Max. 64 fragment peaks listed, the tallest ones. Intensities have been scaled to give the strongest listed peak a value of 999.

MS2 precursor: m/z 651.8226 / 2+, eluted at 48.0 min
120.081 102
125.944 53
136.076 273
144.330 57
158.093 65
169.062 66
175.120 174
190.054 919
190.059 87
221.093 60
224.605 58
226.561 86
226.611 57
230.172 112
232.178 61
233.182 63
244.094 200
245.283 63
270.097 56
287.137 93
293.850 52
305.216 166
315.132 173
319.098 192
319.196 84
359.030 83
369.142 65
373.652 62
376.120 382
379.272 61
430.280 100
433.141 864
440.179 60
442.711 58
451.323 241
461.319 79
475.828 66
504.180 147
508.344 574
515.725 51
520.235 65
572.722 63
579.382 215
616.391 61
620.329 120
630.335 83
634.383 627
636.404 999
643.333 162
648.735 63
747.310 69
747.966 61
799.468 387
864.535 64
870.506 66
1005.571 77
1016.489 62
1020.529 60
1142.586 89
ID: (+42.01)-M(+15.99)EGGAYGAGK(+304.21)
Chance of being right: 99%
Alternative assignments: none found
Formula: C49[13C]7H88N12[15N]2O19S
Theoretical neutral mass: 1301.6246 Da
Error: +4.6 ppm
Cleavages seen: 9 of 9
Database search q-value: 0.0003
Precursor neutral mass: 1301.631 Da
Order taken from the database: none
Matched peaks:
| m/z | ion |
|---|---|
| 636.404 | y4 |
| 190.054 | b1 |
| 433.141 | b4 |
| 508.344 | y2 |
| 799.468 | y5 |
| 376.120 | b3 |
| 136.076 | immonium Y |
| 451.323 | y1 |
| 579.382 | y3 |
| 244.094 | int EGG |
| 319.098 | b2 |
| 315.132 | int EGGA |
| 305.216 | cleaved tag |
| 504.180 | b5 |
| 870.506 | y6 |
| 369.142 | b4-CH4SO |
| 221.093 | int YG |
| 440.179 | b5-CH4SO |

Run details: The sample is from Mus musculus. Protein digestion was performed with trypsin. Data were collected with HCD fragmentation on Orbitrap Exploris 480.